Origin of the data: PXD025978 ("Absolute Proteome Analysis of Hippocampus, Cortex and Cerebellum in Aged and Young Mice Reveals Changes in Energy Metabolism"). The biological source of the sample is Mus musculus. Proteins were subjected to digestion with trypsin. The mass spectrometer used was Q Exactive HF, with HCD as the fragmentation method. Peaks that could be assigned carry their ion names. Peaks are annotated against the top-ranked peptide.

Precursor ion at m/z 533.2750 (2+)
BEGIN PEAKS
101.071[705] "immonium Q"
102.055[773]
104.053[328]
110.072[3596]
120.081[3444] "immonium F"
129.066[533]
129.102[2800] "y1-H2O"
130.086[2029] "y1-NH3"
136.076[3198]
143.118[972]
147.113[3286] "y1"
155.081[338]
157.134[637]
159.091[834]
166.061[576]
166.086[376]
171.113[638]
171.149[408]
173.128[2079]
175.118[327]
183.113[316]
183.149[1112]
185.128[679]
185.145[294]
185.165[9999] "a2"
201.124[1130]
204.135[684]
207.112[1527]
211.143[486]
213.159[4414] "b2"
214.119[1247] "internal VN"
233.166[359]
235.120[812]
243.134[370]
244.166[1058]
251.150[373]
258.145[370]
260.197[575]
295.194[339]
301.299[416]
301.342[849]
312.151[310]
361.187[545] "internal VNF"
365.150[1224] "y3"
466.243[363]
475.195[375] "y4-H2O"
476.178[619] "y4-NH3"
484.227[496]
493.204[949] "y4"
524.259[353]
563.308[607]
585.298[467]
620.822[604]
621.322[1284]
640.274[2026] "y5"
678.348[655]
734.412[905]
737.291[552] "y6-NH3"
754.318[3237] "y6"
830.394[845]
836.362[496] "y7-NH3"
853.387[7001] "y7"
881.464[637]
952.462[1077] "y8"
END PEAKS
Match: LVVNFQCDK
How sure: near certain
Modified residues: none | Chemical formula: C47H76N12O14S | Share of listed intensity explained: 57% | Bond coverage: 7 of 8 | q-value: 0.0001 | Source protein: Protein-glutamine gamma-glutamyltransferase 2 (Tgm2, P21981) | Residues: 663-671 | Protein's organism: Mus musculus | Neutral mass: 1064.535 Da | Stretches of unproven order: C7-D8